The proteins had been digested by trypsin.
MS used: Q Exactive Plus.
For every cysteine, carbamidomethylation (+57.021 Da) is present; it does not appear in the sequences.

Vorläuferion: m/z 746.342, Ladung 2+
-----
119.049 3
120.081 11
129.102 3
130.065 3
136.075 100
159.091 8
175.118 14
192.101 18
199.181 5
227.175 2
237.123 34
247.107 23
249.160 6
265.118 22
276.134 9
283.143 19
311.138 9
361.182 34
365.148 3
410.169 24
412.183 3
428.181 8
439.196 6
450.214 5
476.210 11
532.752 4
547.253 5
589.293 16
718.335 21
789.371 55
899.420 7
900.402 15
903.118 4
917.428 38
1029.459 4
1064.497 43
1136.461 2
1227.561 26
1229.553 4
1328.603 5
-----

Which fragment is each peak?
{"136.075": "immonium Y", "789.371": "y7", "1064.497": "y9", "917.428": "y8", "361.182": "y3", "237.123": "a2", "1227.561": "y10", "410.169": "b3-H2O", "247.107": "b2-H2O", "265.118": "b2", "718.335": "y6", "283.143": "int YF-CO", "589.293": "y5", "900.402": "y8-NH3", "175.118": "y1", "120.081": "immonium F", "476.210": "y4", "311.138": "int YF", "276.134": "int FQ", "428.181": "b3", "899.420": "y8-H2O", "439.196": "int YFQ", "1328.603": "y11", "450.214": "y8-H2O 2+", "532.752": "y9 2+", "412.183": "int TYF"}

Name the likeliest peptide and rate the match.
#1 YTYFQAELDGER: 0.99

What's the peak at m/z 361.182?
The ion y3 accounts for m/z 361.182: the last 3 residues (GER), charge 1+.

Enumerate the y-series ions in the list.
y1, y3, y4, y5, y6, y7, y8, y9, y10 and y11.